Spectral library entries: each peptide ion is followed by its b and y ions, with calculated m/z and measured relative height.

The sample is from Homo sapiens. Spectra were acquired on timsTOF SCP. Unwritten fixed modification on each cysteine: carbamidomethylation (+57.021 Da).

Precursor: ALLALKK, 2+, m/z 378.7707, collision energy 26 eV
459.3289,999 "y4"
572.4130,578 "y5"
369.2496,437 "b4"
388.2918,421 "y3"
298.2125,330 "b3"
685.4971,271 "y6"

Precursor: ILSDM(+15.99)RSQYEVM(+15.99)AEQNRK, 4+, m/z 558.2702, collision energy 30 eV
496.2531,999 "y8++"
745.3951,928 "y6"
642.3061,889 "y10++"
446.7189,877 "y7++"
545.3154,780 "y4"
819.4029,664 "b7"
706.3354,593 "y11++"
273.1613,548 "y4++"
1002.4491,535 "y16++"
373.2012,496 "y6++"
991.4990,400 "y8"
1283.6049,361 "y10"
892.4305,342 "y7"
1120.5415,342 "y9"
417.2568,316 "y3"
674.3580,155 "y5"

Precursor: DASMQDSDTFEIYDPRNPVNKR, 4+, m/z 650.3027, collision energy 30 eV
490.7910,999 "y8++"
686.3782,406 "y11++"
824.4337,406 "y13++"
548.3045,403 "y9++"
750.8995,352 "y12++"
629.8362,349 "y10++"
648.2294,332 "b6"
735.2614,291 "b7"
405.1439,278 "b4"
727.4210,274 "y6"
874.9576,268 "y14++"
850.2883,183 "b8"
516.3253,180 "y4"
1098.4044,75 "b10"
1212.5422,30 "b21++"

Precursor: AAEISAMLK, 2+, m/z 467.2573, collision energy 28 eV
549.3065,999 "y5"
391.2374,769 "y3"
385.2082,762 "b4"
462.2745,697 "y4"
791.4332,670 "y7"
260.1969,618 "y2"
272.1241,598 "b3"
472.2402,526 "b5"
662.3906,453 "y6"
862.4703,223 "y8"

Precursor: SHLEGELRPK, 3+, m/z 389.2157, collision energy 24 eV
414.7323,999 "y7++"
471.2744,897 "y8++"
539.8038,815 "y9++"
400.2667,789 "y3"
257.1790,662 "y4++"
338.1823,656 "b3"
653.2889,643 "b6"
350.2110,579 "y6++"
461.7407,541 "b8++"
828.4574,522 "y7"
244.1656,477 "y2"
513.3508,395 "y4"
642.3933,369 "y5"
524.2463,363 "b5"
699.4148,223 "y6"

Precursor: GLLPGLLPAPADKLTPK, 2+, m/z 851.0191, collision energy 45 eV
551.3552,999 "b6"
244.1656,810 "y2"
438.2711,802 "b5"
381.2496,755 "b4"
1037.5990,732 "y10"
284.1969,692 "b3"
869.5091,692 "y8"
458.2973,653 "y4"
1417.8413,606 "y14"
940.5462,559 "y9"
586.3923,488 "y5"
664.4392,488 "b7"
1150.6830,417 "y11"
345.2133,157 "y3"

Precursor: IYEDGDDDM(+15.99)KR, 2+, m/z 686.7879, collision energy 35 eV
277.1547,999 "b2"
967.3785,964 "y8"
406.1973,941 "b3"
852.3516,918 "y7"
680.3032,825 "y5"
521.2242,755 "b4"
450.2493,593 "y3"
1096.4211,593 "y9"
565.2762,488 "y4"
1259.4845,395 "y10"

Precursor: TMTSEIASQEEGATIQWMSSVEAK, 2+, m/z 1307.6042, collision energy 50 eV
347.1925,999 "y3"
550.2177,978 "b5"
734.3389,820 "b7"
620.3250,778 "y6"
1264.5361,694 "b12"
751.3655,673 "y7"
663.3018,558 "b6"
1065.5034,547 "y9"
1279.6351,452 "y11"
1335.5732,337 "b13"